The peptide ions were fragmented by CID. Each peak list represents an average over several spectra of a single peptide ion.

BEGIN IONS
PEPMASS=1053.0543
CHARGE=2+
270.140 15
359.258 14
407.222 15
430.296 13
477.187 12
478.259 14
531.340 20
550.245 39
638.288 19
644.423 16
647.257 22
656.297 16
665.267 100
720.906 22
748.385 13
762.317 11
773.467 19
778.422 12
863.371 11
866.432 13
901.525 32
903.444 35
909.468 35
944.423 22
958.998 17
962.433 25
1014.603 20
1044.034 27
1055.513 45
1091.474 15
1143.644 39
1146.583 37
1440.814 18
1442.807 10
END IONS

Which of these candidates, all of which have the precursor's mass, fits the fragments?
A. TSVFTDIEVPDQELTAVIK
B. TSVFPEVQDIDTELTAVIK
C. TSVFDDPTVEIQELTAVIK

C, which is TSVFDDPTVEIQELTAVIK.

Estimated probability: 0.99
Peak identities:
270.140  b3-H2O
359.258  y3
430.296  y4
477.187  int(VFDD)
531.340  y5
550.245  b5
644.423  y6
647.257  b6-H2O
665.267  b6
720.906  y13²⁺
762.317  b7
773.467  y7
778.422  y14²⁺
863.371  b8
901.525  y8
909.468  y16²⁺
944.423  b9-H2O
958.998  y17²⁺
962.433  b9
1014.603  y9
1044.034  p-H2O²⁺
1091.474  b10
1143.644  y10
1440.814  y13